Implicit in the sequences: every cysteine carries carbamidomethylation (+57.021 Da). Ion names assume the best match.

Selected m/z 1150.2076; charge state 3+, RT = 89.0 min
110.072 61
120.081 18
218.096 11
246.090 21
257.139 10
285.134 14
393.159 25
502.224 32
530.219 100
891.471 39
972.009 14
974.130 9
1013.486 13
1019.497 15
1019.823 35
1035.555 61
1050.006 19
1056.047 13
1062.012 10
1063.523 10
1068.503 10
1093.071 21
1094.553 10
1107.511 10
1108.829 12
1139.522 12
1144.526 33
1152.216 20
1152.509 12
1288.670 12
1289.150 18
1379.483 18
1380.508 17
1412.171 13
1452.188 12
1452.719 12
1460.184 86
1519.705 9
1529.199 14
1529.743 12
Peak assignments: 110.072 = imm. H | 120.081 = imm. F | 218.096 = a2 | 246.090 = b2 | 257.139 = int(FH-CO) | 285.134 = int(FH) | 393.159 = b3 | 502.224 = a4 | 530.219 = b4 | 891.471 = y7 | 1035.555 = y17^2+ | 1068.503 = y26^3+ | 1093.071 = y18^2+ | 1144.526 = precursor-NH3^3+ | 1460.184 = y24^2+ | 1519.705 = b25-NH3^2+
Assignment: NMFHPMDFEDDPLVLNEIREDLRVECSK, probability 0.60
Measured neutral mass: 3447.601 Da

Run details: Sample origin: Homo sapiens. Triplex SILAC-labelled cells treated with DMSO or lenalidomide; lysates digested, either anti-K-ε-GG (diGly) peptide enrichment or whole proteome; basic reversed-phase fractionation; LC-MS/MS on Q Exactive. Sample conditions: extract: whole proteome; method: triplex SILAC (light/medium/heavy), basic reversed-phase fractionation, Q Exactive; silac mix: light DMSO, medium lenalidomide 1 uM, heavy lenalidomide 10 uM; fraction: 06. enzyme=trypsin. The data were collected using HCD fragmentation.